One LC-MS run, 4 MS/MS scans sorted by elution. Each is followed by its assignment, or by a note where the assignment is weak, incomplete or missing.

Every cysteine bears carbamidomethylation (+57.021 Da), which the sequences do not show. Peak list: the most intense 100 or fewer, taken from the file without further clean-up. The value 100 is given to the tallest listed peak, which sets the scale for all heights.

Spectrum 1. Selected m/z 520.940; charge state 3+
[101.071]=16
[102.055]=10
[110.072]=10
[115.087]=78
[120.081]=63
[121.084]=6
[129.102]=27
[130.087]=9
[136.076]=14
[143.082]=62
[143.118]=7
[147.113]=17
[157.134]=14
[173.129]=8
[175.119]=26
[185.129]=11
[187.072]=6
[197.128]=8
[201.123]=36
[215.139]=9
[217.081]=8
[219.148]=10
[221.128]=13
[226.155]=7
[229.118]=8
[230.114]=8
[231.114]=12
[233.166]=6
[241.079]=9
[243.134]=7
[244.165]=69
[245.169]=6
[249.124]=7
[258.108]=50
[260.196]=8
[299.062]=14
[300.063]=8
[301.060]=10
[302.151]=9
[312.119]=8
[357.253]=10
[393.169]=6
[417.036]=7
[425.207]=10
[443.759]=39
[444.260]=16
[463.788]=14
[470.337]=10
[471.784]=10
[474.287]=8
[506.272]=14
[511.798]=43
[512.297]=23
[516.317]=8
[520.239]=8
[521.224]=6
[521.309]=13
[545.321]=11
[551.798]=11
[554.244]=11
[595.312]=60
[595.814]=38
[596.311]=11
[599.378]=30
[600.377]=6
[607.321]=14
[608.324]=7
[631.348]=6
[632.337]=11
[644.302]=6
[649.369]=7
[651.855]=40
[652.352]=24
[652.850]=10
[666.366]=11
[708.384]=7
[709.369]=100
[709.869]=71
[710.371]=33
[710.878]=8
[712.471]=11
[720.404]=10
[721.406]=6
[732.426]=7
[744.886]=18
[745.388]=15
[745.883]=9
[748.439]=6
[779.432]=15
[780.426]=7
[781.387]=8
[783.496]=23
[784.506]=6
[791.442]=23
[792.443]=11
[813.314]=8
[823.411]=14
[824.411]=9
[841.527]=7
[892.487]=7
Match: AADLSTDVRDIVER at M+1 (firm, 99%)
Fragment ions: 102.055 (immonium E), 115.087 (a2), 143.082 (b2), 175.119 (y1), 230.114 (a3), 258.108 (b3), 443.759 (y7++), 444.260 (y7++ isotope), 516.317 (y4), 551.798 (y9++), 595.312 (y10++), 595.814 (y10++ isotope), 596.311 (y10++ 2nd isotope), 631.348 (y5), 651.855 (y11++), 652.352 (y11++ isotope), 652.850 (y11++ 2nd isotope), 709.369 (y12++), 709.869 (y12++ isotope), 710.371 (y12++ 2nd isotope), 710.878 (y12++ 3rd isotope), 744.886 (y13++), 745.388 (y13++ isotope)

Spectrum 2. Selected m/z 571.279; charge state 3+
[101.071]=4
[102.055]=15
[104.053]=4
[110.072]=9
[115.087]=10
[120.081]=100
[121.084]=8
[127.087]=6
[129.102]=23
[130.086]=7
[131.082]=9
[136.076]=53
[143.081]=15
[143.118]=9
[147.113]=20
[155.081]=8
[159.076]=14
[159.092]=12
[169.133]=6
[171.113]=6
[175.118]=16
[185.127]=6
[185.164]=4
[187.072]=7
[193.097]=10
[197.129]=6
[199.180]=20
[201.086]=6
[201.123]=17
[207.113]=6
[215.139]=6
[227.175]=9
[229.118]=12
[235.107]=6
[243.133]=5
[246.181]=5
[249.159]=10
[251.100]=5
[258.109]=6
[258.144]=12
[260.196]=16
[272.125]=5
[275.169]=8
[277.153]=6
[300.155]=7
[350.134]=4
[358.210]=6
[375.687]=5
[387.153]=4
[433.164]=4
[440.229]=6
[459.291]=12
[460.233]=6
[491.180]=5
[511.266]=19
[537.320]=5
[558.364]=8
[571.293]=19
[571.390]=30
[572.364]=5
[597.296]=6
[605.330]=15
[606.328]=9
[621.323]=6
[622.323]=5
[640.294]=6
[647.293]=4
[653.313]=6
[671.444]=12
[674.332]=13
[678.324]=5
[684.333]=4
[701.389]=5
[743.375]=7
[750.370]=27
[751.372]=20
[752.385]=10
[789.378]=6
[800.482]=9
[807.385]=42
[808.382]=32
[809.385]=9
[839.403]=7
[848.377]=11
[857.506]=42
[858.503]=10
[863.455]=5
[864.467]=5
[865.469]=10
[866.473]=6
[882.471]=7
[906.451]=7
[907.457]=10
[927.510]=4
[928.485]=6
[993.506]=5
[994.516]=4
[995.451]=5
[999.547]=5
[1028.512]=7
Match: GTIDAAEFVGPYDDLK at M+1 (firm, 99%)
Fragment ions: 102.055 (immonium E), 120.081 (immonium F), 121.084 (immonium F isotope), 129.102 (y1-H2O), 130.086 (y1-NH3), 131.082 (a2), 136.076 (immonium Y), 147.113 (y1), 159.076 (b2), 258.109 (DAA internal), 260.196 (y2), 272.125 (AAE internal), 300.155 (IDA internal), 375.687 (y6++), 387.153 (DAAE internal), 491.180 (PYDD internal), 640.294 (b7-H2O), 653.313 (y5), 750.370 (y6), 751.372 (y6 isotope), 789.378 (y7-H2O), 807.385 (y7), 808.382 (y7 isotope), 809.385 (y7 2nd isotope), 906.451 (y8), 907.457 (y8 isotope)

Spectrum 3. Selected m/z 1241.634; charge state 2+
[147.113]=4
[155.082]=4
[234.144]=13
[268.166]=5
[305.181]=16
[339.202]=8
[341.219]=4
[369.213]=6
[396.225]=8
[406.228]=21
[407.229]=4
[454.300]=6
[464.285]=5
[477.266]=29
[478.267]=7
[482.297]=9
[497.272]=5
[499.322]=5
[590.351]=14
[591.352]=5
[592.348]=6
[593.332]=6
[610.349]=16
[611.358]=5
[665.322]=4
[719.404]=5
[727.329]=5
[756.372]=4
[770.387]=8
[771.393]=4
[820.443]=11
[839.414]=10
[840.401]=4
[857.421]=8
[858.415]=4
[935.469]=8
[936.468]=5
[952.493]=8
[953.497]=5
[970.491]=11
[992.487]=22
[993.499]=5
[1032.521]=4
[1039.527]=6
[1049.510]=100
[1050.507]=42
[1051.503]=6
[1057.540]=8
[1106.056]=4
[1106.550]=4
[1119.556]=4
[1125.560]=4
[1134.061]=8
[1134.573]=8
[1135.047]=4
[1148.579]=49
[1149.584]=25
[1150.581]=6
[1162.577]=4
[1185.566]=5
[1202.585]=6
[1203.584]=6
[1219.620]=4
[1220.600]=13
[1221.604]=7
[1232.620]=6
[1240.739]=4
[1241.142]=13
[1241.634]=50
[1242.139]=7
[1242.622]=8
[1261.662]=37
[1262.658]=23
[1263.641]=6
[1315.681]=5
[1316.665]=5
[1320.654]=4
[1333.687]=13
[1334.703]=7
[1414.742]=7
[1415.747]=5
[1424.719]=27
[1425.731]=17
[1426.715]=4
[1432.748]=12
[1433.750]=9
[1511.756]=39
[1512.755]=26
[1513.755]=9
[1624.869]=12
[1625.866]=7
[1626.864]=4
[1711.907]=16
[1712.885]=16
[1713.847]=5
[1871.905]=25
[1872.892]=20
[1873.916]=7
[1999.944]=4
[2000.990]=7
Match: LTGPLQCSLSYLVGGDTEIATASK at M+1 (firm, 99%)
Fragment ions: 147.113 (y1), 155.082 (GP internal), 234.144 (y2), 268.166 (GPL internal), 305.181 (y3), 339.202 (PLQ internal), 341.219 (a4), 369.213 (b4), 396.225 (GPLQ internal), 406.228 (y4), 407.229 (y4 isotope), 454.300 (a5), 464.285 (b5-H2O), 477.266 (y5), 478.267 (y5 isotope), 482.297 (b5), 590.351 (y6), 591.352 (y6 isotope), 592.348 (b6-H2O), 593.332 (b6-NH3), 610.349 (b6), 611.358 (b6 isotope), 719.404 (y7), 756.372 (y15++), 770.387 (b7), 771.393 (b7 isotope), 820.443 (y8), 839.414 (b8-H2O), 840.401 (b8-NH3), 857.421 (b8), 935.469 (y9), 936.468 (y9 isotope), 952.493 (b9-H2O), 953.497 (b9-H2O isotope), 970.491 (b9), 992.487 (y10), 993.499 (y10 isotope), 1039.527 (b10-H2O), 1049.510 (y11), 1050.507 (y11 isotope), 1051.503 (y11 2nd isotope), 1057.540 (b10), 1125.560 (y22-NH3++), 1134.061 (y22++), 1134.573 (y22++ isotope), 1148.579 (y12), 1149.584 (y12 isotope), 1150.581 (y12 2nd isotope), 1202.585 (b11-H2O), 1203.584 (b11-H2O isotope), 1220.600 (b11), 1221.604 (b11 isotope), 1232.620 (p-NH3++), 1261.662 (y13), 1262.658 (y13 isotope), 1315.681 (b12-H2O), 1316.665 (b12-NH3), 1333.687 (b12), 1414.742 (b13-H2O), 1415.747 (b13-H2O isotope), 1424.719 (y14), 1425.731 (y14 isotope), 1432.748 (b13), 1433.750 (b13 isotope), 1511.756 (y15), 1512.755 (y15 isotope), 1513.755 (y15 2nd isotope), 1871.905 (y18), 1999.944 (y19)

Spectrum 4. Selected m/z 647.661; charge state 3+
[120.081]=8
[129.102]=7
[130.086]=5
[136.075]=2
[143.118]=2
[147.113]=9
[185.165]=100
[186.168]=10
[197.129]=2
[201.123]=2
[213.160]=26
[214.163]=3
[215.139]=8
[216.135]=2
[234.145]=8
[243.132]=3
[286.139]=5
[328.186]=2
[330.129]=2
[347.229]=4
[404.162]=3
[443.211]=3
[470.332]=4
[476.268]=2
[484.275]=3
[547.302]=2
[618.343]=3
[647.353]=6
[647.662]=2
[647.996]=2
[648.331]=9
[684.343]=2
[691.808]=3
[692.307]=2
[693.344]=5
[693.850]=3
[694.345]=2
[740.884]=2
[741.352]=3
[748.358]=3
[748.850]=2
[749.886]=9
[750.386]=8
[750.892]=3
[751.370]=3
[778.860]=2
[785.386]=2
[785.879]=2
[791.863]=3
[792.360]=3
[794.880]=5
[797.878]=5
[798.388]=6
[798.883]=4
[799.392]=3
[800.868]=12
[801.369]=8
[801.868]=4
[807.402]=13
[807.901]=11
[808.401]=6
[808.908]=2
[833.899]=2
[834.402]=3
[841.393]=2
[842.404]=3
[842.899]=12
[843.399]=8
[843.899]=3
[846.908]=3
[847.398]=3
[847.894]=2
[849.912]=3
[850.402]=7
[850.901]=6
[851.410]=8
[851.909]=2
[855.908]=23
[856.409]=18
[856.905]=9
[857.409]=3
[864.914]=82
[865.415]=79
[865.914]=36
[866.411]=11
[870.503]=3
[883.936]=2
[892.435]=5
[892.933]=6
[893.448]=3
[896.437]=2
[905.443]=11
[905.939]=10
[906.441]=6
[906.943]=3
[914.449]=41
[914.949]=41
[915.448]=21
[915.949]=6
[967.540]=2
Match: no peptide assigned

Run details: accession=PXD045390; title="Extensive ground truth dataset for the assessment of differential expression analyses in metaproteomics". Digest: trypsin. The instrument was Orbitrap Exploris 480, and the fragmentation method was HCD.